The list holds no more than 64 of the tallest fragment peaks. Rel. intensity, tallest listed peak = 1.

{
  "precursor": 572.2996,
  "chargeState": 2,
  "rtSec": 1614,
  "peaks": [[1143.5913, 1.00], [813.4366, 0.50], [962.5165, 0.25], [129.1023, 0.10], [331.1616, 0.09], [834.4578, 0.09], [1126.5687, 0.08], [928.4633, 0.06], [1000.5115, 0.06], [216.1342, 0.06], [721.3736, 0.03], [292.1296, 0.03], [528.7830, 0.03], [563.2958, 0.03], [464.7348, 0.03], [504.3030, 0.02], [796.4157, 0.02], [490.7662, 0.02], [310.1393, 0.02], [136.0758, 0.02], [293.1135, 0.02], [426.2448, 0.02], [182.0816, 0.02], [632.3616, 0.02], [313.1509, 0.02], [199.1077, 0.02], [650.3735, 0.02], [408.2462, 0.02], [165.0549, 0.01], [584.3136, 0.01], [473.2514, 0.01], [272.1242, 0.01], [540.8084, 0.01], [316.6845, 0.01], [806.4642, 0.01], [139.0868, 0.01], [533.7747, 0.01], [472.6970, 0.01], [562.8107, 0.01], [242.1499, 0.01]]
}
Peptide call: SKDPRHLQY, probability 99%
Modifications: none | Chemical formula: C50H78N16O15 | Theoretical neutral mass: 1142.5833 Da | Mass error: +1.2 ppm | Share of listed intensity explained: 85% | Source protein: Growth factor receptor-bound protein 7 (GRB7, Q14451) | Protein positions: 266-274
Fragment annotation:
1143.59 → precursor
813.44 → y6
962.52 → b8
331.16 → b3
834.46 → b7
928.46 → y7
216.13 → b2
721.37 → b6
292.13 → y2-H2O
528.78 → y8++
563.30 → precursor-H2O++
464.73 → y7++
504.30 → int PRHL
796.42 → y6-NH3
310.14 → y2
136.08 → imm(Y)
293.11 → y2-NH3
182.08 → y1
632.36 → int PRHLQ
313.15 → b3-H2O
199.11 → b2-NH3
584.31 → b5
473.25 → b8-NH3++
806.46 → a7
242.15 → int LQ

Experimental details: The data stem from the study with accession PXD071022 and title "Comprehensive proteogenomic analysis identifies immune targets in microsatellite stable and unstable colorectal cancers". organism=Homo sapiens. Recorded for this sample: material: primary tumor tissue (colon); clinical group: colorectal adenocarcinoma; extract: HLA class I peptides (W6/32 immunoprecipitation). Which protease was used? None; the peptides were measured undigested. Data acquired on Orbitrap Ascend.